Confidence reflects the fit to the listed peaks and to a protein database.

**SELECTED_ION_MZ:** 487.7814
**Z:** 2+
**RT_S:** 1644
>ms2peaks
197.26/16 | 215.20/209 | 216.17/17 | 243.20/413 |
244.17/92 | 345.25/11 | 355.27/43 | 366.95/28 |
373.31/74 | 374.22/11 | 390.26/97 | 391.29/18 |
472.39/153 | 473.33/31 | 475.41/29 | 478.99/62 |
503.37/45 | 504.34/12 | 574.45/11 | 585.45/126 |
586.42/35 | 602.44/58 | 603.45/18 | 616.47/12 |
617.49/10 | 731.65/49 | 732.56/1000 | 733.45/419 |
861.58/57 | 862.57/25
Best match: IEFIVEPK
Assignment confidence: 99%
PTMs: none
Theoretical neutral mass: 973.5484 Da
Matched intensity: 95%
Bonds covered: 6 of 7
Marked peaks: a2 215.20, b2 243.20, y3-H2O 355.27, y6^2 366.95, y3 373.31, y3 iso1 374.22, b3 390.26, b3 iso1 391.29, y4 472.39, y4 iso1 473.33, a4 475.41, precursor-H2O^2 478.99, b4 503.37, b4 iso1 504.34, y5 585.45, y5 iso1 586.42, b5 602.44, b5 iso1 603.45, b6 731.65, y6 732.56, y6 iso1 733.45, y7 861.58, y7 iso1 862.57

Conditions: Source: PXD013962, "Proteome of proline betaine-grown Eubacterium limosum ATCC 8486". Taxonomy: Eubacterium limosum. Sample details: strain: ATCC 8486; material: cells; medium: defined medium with 50 mM proline betaine; treatment: growth substrate proline betaine. The protease here was trypsin. Mass spectrometer: Orbitrap Fusion. Fragment masses are of low resolution, good to about 0.5 m/z.